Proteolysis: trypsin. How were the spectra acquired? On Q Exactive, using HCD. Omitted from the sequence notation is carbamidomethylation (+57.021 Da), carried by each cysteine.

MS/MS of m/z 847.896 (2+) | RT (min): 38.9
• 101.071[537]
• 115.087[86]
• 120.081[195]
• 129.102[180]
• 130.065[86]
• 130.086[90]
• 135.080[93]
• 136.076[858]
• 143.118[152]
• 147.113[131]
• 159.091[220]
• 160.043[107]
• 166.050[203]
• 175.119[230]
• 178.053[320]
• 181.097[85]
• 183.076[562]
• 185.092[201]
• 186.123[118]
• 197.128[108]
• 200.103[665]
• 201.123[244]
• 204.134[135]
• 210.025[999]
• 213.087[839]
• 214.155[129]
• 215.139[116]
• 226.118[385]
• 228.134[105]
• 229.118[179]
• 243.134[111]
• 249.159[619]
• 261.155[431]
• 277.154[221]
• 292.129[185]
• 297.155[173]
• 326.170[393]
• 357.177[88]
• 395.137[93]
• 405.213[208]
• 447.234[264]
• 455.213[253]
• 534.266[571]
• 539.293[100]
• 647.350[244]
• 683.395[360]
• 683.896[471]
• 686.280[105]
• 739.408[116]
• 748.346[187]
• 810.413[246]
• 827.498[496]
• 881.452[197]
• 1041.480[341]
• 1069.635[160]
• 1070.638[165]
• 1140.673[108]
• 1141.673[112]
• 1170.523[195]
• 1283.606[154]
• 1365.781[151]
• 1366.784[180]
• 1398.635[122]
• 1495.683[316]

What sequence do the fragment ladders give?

Precursor m/z 847.896 at 2+ works out to 1693.777 Da neutral mass.

From a start of water plus a proton (19.018), the y ions read from the C-terminal end:
y1 147.113: +128.095 = K
y2 204.134: +57.021 = G
y3 261.155: +57.021 = G
y4 447.234: +186.079 = W
y5 534.266: +87.032 = S
y6 647.350: +113.084 = L/I
y7 810.413: +163.063 = Y
y8 881.452: +71.039 = A
y9 1041.480: +160.028 = C(+57.02)
y10 1170.523: +129.043 = E
y11 1283.606: +113.083 = L/I
y12 1398.635: +115.029 = D
y13 1495.683: +97.048 = P
Between the last y ion and the whole peptide (MH+): 199.10 = maybe A + Q; order not shown

Reading from the N-terminal end, the b series starts at a proton (1.007):
b2 200.103: +199.096 = maybe A + Q; order not shown
b3 297.155: +97.052 = P

Partial sequence: {199.096}PDLECAYLSWGGK. Any L could be I.

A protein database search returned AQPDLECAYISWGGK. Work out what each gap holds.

AQ accounts for the 199.096 gap (calc. 199.096).
Its calculated mass is 1693.777 Da, and the precursor gives 1693.777.

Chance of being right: 99%
Peaks accounted for: 101.071 immonium Q | 129.102 y1-H2O | 130.086 y1-NH3 | 136.076 immonium Y | 147.113 y1 | 159.091 immonium W | 183.076 b2-NH3 | 186.123 y2-H2O | 200.103 b2 | 204.134 y2 | 261.155 y3 | 297.155 b3 | 326.170 internal-PDL | 395.137 internal-CAY | 447.234 y4 | 455.213 internal-PDLE | 534.266 y5 | 647.350 y6 | 686.280 internal-PDLECA | 748.346 y13++ | 810.413 y7 | 881.452 y8 | 1041.480 y9 | 1170.523 y10 | 1283.606 y11 | 1398.635 y12 | 1495.683 y13